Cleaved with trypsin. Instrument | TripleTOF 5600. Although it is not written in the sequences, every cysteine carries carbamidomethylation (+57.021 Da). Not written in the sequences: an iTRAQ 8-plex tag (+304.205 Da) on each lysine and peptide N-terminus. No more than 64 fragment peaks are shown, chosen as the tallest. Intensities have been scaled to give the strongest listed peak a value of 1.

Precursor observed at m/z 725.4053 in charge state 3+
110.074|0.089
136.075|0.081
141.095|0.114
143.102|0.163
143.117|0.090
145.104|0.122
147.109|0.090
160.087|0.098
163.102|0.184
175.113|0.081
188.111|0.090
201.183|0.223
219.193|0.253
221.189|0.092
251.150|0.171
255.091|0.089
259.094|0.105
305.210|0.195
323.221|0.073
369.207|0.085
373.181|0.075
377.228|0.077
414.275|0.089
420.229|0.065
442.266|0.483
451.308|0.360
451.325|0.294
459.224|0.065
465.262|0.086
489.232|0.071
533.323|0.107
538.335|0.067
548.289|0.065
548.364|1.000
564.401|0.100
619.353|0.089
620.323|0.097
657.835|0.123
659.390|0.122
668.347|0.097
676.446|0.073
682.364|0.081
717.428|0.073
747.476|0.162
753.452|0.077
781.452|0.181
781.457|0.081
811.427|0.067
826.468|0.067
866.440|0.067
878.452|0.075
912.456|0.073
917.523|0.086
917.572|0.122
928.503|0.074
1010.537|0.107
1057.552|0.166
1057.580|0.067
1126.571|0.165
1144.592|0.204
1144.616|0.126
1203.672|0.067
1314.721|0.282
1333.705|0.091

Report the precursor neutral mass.
Neutral mass: 2173.194 Da; formula: (m/z − 1.00728) × 3.

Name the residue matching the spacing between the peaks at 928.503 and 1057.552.
With a residue mass of 129.043, glutamate (E) matches the gap of 129.049.

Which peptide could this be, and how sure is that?
HPELFESLGIAQPK (confident, 99%)

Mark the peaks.
110.074: imm(H), 305.210: intact tag, 414.275: a(1), 442.266: b(1), 451.325: y(1), 548.364: y(2), 659.390: y(3)-NH3, 747.476: y(4), 753.452: a(4), 781.452: b(4), 917.572: y(6), 928.503: b(5), 1057.552: b(6), 1126.571: b(7)-H2O, 1144.592: b(7), 1314.721: b(9)

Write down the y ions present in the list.
y1, y2, y4 and y6.

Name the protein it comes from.
AAA+ ATPase domain-containing protein (Ahy_A04g021650, A0A445DL53), residues 176 to 189; number of other genes with the same peptide: 2.